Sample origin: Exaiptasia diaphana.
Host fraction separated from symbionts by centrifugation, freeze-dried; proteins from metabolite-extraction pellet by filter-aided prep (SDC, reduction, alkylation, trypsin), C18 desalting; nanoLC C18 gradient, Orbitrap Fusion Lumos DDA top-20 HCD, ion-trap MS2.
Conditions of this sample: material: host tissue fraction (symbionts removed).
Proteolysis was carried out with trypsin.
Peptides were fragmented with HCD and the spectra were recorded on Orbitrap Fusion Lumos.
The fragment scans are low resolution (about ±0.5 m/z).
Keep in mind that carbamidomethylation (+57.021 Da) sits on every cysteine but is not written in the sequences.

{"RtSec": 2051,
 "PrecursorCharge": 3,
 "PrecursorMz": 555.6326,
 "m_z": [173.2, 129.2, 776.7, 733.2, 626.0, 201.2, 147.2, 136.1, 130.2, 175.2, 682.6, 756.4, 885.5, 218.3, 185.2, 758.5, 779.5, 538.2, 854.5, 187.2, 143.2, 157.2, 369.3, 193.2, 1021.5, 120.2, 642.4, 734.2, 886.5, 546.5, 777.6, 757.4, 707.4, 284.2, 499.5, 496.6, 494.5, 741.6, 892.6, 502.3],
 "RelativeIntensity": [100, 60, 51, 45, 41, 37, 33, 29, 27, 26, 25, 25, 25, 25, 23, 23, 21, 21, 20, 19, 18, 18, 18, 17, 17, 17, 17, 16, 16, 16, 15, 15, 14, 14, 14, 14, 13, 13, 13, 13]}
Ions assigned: y1 147.2; y2 218.3; y4 494.5; y10^2 626.0; y11^2 682.6; y12^2 733.2; y13^2 776.7; b2 201.2; y1-H2O 129.2; b3-H2O 284.2; a2 173.2; imm(Y) 136.1
Candidates, best first: {"LSTLVERDQEYLAK": "99%"}
PTMs: none
Share of listed intensity explained: 48%
Backbone bonds with an ion: 7 of 13
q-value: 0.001
Protein: Aldehyde dehydrogenase domain-containing protein (A0A913Y784)
Position in protein: 80-93